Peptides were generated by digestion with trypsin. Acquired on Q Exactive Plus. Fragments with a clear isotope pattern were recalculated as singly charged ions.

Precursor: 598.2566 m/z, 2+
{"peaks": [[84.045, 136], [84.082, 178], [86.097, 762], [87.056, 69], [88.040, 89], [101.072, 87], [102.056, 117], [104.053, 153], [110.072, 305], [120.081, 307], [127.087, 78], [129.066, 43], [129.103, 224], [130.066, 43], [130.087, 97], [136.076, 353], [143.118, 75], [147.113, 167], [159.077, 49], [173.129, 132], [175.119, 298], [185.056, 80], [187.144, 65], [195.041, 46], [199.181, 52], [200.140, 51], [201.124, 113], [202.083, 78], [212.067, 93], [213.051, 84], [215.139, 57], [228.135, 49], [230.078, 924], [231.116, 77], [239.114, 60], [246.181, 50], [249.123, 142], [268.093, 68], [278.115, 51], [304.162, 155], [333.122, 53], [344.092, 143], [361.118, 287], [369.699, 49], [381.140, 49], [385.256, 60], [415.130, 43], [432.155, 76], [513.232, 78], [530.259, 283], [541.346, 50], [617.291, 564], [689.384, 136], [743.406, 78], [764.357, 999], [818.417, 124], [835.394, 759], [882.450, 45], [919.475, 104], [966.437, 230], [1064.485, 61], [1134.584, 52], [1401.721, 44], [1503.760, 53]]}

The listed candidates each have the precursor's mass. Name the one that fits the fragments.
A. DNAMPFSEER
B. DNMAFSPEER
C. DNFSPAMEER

DNMAFSPEER, choice B. Matched ions (b and y): 6 for A, 10 for B and 4 for C.

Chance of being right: 99%
Ions assigned:
imm E-H2O	84.045
imm N	87.056
a1	88.040
imm E	102.056
imm M	104.053
imm F	120.081
y1	175.119
a2	202.083
b2-H2O	212.067
b2-NH3	213.051
b2	230.078
y2	304.162
a3	333.122
b3-NH3	344.092
b3	361.118
b4-NH3	415.130
b4	432.155
y4-NH3	513.232
y4	530.259
y5	617.291
y6	764.357
y7	835.394
y8	966.437